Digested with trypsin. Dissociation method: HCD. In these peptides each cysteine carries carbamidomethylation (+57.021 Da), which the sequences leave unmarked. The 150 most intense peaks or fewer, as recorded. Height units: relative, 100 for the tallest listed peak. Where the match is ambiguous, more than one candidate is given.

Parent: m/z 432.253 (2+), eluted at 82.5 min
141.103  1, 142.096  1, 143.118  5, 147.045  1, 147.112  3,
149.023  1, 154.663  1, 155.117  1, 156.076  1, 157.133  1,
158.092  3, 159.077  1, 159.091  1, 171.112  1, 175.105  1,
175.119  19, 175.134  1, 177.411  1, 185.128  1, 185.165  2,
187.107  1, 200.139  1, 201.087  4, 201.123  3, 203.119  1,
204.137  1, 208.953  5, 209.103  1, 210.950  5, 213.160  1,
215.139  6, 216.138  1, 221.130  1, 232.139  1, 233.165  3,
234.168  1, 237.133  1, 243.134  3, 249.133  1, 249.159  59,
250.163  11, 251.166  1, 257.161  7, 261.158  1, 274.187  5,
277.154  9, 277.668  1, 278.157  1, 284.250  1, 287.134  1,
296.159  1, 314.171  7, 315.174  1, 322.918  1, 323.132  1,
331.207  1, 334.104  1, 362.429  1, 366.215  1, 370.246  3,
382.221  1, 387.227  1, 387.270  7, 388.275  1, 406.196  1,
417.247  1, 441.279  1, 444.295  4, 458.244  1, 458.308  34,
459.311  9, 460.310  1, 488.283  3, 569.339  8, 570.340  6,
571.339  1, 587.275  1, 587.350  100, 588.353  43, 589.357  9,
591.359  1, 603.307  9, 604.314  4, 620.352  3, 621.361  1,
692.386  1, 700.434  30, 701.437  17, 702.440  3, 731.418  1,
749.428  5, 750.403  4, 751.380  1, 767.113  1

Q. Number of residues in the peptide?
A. The peptide is 7 residues long.

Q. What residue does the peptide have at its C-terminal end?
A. It is arginine (R).

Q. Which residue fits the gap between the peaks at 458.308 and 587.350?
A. Spacing 129.042 -> glutamate (E), residue mass 129.043.

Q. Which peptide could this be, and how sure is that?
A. YLEALVR
Posterior probability: 0.99

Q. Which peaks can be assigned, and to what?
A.
157.133 AL-CO internal
158.092 y1-NH3
175.119 y1
185.128 AL internal
185.165 LV-CO internal
201.087 EA internal
213.160 LV internal
215.139 LE-CO internal
243.134 LE internal
249.159 a2
250.163 a2 M+1
251.166 a2 M+2
257.161 y2-NH3
274.187 y2
277.154 b2
278.157 b2 M+1
296.159 LEA-H2O internal
314.171 LEA internal
315.174 LEA internal M+1
370.246 y3-NH3
387.270 y3
388.275 y3 M+1
406.196 b3
441.279 y4-NH3
458.308 y4
459.311 y4 M+1
460.310 y4 M+2
569.339 y5-H2O
570.340 y5-H2O M+1
571.339 y5-H2O M+2
587.350 y5
588.353 y5 M+1
589.357 y5 M+2
700.434 y6
701.437 y6 M+1
702.440 y6 M+2

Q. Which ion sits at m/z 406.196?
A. Peak m/z 406.196 -> b3: the first 3 residues (YLE), charge 1+.

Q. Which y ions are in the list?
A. y1, y2, y3, y4, y5 and y6.